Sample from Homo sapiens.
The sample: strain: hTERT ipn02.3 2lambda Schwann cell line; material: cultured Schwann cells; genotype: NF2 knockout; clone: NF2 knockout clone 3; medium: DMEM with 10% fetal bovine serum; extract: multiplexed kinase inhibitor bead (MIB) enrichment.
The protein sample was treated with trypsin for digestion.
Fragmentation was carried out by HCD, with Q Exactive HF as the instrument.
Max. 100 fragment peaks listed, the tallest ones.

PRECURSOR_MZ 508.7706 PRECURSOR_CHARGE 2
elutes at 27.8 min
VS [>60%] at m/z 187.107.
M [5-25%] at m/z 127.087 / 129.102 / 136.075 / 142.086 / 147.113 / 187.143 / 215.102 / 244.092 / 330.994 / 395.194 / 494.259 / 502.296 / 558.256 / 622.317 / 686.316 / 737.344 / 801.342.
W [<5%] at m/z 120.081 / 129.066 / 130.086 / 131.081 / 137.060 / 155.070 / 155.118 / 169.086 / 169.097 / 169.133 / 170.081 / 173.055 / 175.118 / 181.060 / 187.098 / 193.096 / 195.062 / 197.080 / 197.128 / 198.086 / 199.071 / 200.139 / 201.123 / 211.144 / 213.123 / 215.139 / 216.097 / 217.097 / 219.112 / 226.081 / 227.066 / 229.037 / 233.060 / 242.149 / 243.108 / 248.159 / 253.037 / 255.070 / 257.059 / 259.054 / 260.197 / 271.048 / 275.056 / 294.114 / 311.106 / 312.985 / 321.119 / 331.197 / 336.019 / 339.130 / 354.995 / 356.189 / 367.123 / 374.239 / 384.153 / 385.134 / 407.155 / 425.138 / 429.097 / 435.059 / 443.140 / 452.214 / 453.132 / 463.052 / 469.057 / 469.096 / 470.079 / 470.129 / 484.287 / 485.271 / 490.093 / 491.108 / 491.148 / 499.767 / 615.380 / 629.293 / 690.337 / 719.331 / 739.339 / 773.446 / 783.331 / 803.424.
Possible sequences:
1. QDGTIQNLK: 0.90
Modified residues: none; Chemical formula: C42H73N13O16; Monoisotopic mass: 1015.5298 Da; Share of listed intensity explained: 15%; Taxon: Homo sapiens; Residues the ladder does not order: Q1-D2, G3-T4
Identified fragments:
- 147.113: y1
- 260.197: y2
- 374.239: y3
- 502.296: y4
- 615.380: y5
- 773.446: y7
- 244.092: b2
- 129.102: y1-H2O
- 130.086: y1-NH3
- 484.287: y4-H2O
- 485.271: y4-NH3
- 226.081: b2-H2O
- 227.066: b2-NH3
- 384.153: b4-H2O
- 385.134: b4-NH3
- 739.339: b7-H2O
- 216.097: a2
- 499.767: prec-H2O++
Likely co-fragmented peptide: DVDGAYM(+15.99)TK/2 at m/z 508.22, with b2 215.102, y2 248.159, y3 395.194, y4 558.256, y5 629.293, y6 686.316, y7 801.342